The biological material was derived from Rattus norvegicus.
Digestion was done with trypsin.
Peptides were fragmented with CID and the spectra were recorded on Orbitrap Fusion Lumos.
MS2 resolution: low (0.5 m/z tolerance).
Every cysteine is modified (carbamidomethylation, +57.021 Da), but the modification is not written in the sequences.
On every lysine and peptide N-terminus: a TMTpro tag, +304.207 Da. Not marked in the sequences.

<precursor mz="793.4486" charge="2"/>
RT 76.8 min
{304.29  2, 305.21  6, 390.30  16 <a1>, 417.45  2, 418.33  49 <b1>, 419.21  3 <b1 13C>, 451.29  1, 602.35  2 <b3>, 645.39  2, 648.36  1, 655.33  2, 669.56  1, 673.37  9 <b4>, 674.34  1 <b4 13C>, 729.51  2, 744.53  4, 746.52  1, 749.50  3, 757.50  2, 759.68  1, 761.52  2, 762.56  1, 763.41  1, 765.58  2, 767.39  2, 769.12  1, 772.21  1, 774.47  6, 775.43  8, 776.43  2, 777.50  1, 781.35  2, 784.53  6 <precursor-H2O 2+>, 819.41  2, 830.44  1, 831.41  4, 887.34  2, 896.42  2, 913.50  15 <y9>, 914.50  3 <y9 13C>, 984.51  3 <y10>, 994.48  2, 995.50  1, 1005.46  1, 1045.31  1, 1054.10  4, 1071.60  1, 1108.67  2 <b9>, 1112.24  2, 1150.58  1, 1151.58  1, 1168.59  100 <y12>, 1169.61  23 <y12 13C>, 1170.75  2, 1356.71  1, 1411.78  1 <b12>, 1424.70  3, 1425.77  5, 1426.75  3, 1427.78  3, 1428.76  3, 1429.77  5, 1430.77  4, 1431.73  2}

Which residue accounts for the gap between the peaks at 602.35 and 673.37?
Measured gap 71.02 versus residue mass 71.04: a match to alanine (A).

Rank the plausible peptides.
- IPSAPPAGLSSER 99%

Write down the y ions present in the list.
y9, y10 and y12.

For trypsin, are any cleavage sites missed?
It has none.

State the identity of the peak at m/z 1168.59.
The peak at m/z 1168.59 is assigned to y12, which represents the last 12 residues (PSAPPAGLSSER), charge 1+.

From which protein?
SMCR8-C9orf72 complex subunit (Smcr8, D3ZJR6), residues 687 to 699.